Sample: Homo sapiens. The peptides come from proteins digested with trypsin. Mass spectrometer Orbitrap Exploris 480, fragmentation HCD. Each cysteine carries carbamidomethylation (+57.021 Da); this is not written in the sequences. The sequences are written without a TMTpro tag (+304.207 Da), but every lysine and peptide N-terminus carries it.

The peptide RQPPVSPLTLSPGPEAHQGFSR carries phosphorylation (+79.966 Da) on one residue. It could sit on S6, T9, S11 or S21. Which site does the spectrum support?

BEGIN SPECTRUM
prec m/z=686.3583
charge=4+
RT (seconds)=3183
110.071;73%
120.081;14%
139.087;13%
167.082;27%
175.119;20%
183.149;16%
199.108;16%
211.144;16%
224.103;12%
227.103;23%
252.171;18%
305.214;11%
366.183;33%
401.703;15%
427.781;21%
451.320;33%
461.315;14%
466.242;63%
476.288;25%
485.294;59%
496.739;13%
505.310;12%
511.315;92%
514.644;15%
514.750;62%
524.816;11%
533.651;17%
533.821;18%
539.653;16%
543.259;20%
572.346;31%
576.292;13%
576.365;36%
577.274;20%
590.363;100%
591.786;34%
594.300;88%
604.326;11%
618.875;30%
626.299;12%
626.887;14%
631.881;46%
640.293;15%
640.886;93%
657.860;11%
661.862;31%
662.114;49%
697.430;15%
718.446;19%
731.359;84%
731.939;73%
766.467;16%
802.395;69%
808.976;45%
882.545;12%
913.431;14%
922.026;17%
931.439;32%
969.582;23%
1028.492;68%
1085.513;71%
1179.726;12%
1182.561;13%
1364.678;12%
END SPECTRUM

Modification site S11, peptide RQPPVSPLTLS[+79.9663]PGPEAHQGFSR. Modification at S11 explains b9++ at 640.886 and b10++ at 697.430; modification at T9 does not. b6++ at 485.294, b8++ at 590.363 and b9++ at 640.886 can be matched with the modification on S11, but not with it on S6. y5+ at 594.300, y6+ at 731.359 and y10+ at 1085.513 will fit S11 but will not fit S21.

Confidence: high, 99%
Peak annotations: 110.071 = H immonium, 120.081 = F immonium, 175.119 = y1+, 183.149 = PL-CO internal, 199.108 = PE-CO internal, 211.144 = PL internal, 227.103 = PE internal, 305.214 = cleaved tag, 366.183 = y6++, 401.703 = y7++, 461.315 = b1+, 466.242 = y4+, 476.288 = b6-H2O++, 485.294 = b6++, 514.750 = y9++, 524.816 = b7-H2O++, 533.821 = b7++, 543.259 = y10++, 572.346 = b2-NH3+, 576.292 = y5-H2O+, 577.274 = y5-NH3+, 590.363 = b8++, 591.786 = y11++, 594.300 = y5+, 626.299 = y12-H3PO4++, 631.881 = b9-H2O++, 640.886 = b9++, 661.862 = precursor-H3PO4++++, 662.114 = precursor-H3PO4++++ M+1, 697.430 = b10++, 731.359 = y6+, 731.939 = b11-H3PO4++, 802.395 = y7+, 808.976 = b13-H3PO4++, 882.545 = b5+, 913.431 = y8-H2O+, 922.026 = b15-H3PO4++, 931.439 = y8+, 969.582 = b6+, 1028.492 = y9+, 1085.513 = y10+, 1179.726 = b8+, 1182.561 = y11+, 1364.678 = y13-H3PO4+